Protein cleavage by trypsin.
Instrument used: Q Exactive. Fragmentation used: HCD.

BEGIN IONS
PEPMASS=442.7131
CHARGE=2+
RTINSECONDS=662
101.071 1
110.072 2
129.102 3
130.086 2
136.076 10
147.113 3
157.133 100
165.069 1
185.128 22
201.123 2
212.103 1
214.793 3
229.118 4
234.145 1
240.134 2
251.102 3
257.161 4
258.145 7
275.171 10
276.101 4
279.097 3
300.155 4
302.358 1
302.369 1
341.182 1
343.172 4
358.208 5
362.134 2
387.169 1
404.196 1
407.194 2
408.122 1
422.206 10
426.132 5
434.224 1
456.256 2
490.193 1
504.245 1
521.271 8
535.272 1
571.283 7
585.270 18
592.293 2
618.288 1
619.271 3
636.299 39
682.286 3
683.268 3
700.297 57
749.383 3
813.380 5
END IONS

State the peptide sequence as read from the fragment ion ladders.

Precursor (2+) at m/z 442.7131: neutral mass 883.412 Da.

In the y series, reading runs from the C-terminus and begins at water plus a proton (19.018):
y1 147.113: +128.095 = K
y2 275.171: +128.058 = Q
y3 422.206: +147.035 = M(+15.99)
y4 585.270: +163.064 = Y
y5 700.297: +115.027 = D
y6 813.380: +113.083 = L/I
Whole peptide (MH+) minus the last y ion: 71.04 = A

For the b series, read from the N-terminus and start from a proton (1.007):
b2 185.128: +184.121 = a gap that fits A + L/I (order open)
b3 300.155: +115.027 = D

The peptide in the match is ALDYM[Oxidation]QK, at 883.411 Da by calculation. The ladders do not distinguish L from I.

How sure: almost certain, 99%
Marked peaks:
- 157.133: a2
- 700.297: y5
- 636.299: y5-CH4SO
- 185.128: b2
- 585.270: y4
- 136.076: immonium Y
- 275.171: y2
- 422.206: y3
- 521.271: y4-CH4SO
- 258.145: y2-NH3
- 426.132: int(DYM[Oxidation])
- 813.380: y6
- 358.208: y3-CH4SO
- 257.161: y2-H2O
- 276.101: int(M[Oxidation]Q)
- 229.118: int(LD)
- 300.155: b3
- 129.102: y1-H2O
- 682.286: y5-H2O
- 147.113: y1
- 279.097: int(DY)
- 251.102: int(DY-CO)
- 683.268: y5-NH3
- 749.383: y6-CH4SO
- 407.194: y6++
- 201.123: int(LD-CO)
- 130.086: y1-NH3
- 101.071: immonium Q
- 404.196: y3-H2O